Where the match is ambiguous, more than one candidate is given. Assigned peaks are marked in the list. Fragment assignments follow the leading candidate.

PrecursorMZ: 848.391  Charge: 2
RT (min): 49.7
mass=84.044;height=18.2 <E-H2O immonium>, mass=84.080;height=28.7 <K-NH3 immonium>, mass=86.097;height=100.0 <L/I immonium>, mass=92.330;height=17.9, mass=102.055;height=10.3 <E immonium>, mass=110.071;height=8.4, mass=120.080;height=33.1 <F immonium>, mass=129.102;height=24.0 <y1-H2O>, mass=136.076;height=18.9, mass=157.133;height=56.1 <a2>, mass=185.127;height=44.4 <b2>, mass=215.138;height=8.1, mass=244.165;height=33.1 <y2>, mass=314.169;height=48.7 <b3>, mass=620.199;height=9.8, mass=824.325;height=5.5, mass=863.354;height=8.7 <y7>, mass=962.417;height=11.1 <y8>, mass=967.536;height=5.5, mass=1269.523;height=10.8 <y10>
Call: AIELFC[Carbamidomethyl]VC[Carbamidomethyl]TNEDPK, high
Chemical formula: C72H114N18O25S2; Theoretical neutral mass: 1694.7644 Da; Matched intensity: 85%; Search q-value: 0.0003; Protein match: Lymphokine-activated killer T-cell-originated protein kinase (Pbk, Q9JJ78); Position in protein: 292-305; Order not shown by the fragments: A1-I2, F5-C6, C8-D12, P13-K14

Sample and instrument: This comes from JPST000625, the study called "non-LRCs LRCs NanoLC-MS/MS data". The analysed material came from Mus musculus. Recorded for this sample: material: neural progenitor cells (CD133+CD24–), lateral ganglionic eminence; genotype: Tet-on H2B-GFP transgenic; treatment: doxycycline pulse at E9.5; time: embryonic day 17.5. Proteins were subjected to digestion with trypsin. Acquisition instrument: Q Exactive.